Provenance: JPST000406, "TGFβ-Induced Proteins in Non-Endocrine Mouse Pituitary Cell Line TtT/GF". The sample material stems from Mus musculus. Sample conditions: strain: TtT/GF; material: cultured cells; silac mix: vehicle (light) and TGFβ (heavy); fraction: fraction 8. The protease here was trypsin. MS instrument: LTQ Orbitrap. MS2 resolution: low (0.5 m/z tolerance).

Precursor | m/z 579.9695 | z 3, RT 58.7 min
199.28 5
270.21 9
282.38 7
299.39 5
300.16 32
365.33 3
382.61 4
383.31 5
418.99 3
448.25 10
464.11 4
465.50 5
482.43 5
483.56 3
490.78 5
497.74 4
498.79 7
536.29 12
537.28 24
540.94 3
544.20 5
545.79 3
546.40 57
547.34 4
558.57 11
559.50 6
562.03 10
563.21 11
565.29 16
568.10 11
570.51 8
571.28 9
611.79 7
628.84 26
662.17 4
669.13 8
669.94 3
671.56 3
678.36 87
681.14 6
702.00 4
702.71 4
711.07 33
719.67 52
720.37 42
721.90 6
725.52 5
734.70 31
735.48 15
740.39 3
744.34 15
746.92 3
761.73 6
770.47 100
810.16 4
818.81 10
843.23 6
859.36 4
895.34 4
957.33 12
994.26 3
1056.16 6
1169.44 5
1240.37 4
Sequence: TPALVFEHVNNTDFK[+6.0201] 99%
Mods: a heavy SILAC label on K15
Precursor mass error: +2.2 ppm
Bonds covered: 10 of 14
From protein: Casein kinase II subunit alpha (Csnk2a1, Q60737)
Location: 108-122
Explained peaks: 270.21 -> b3; 300.16 -> y2; 383.31 -> b4; 448.25 -> b8^2; 490.78 -> y8^2; 497.74 -> b9^2; 611.79 -> b11^2; 628.84 -> y10^2; 678.36 -> y11^2; 711.07 -> b13-H2O^2; 719.67 -> b13^2; 734.70 -> y12^2; 740.39 -> b7-H2O; 744.34 -> y6; 770.47 -> y13^2; 818.81 -> y14^2; 895.34 -> b8